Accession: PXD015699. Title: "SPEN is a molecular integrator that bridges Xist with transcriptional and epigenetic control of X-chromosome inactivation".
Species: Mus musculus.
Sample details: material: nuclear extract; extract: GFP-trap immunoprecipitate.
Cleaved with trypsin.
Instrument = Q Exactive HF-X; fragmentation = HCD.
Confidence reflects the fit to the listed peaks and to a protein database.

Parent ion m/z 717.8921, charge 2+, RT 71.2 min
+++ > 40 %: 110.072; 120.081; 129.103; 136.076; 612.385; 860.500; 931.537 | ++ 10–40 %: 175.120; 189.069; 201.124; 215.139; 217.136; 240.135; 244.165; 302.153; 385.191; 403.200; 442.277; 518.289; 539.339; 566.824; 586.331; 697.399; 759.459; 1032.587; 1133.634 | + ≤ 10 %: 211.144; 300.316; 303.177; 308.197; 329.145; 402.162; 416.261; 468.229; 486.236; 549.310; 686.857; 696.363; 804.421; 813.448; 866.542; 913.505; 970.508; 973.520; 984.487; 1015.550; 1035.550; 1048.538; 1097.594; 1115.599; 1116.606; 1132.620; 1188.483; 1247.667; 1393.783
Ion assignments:
mz,ion
175.120,y1 +R
303.177,y2 +Q
416.261,y3 +L
612.385,y5 +PV
759.459,y6 +F
860.500,y7 +T
931.537,y8 +A
1032.587,y9 +T
1133.634,y10 +T
189.069,b2 +MG
302.153,b3 +I
403.200,b4 +T
1132.620,b11
1015.550,y9-NH3
1116.606,y10-NH3
385.191,b4-H2O
486.236,b5-H2O
215.139,internal IT
120.081,imm F
Peptide: MGITTATFPVLQR
Confidence in the match: 99%
Elemental formula: C64H107N17O18S
Calculated monoisotopic mass: 1433.7701 Da
Mass error: -0.3 ppm
Matched intensity: 47%
Bonds covered: 10 of 12
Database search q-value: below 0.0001
Taxon: Mus musculus
Stretches of unproven order: M1-G2, P9-V10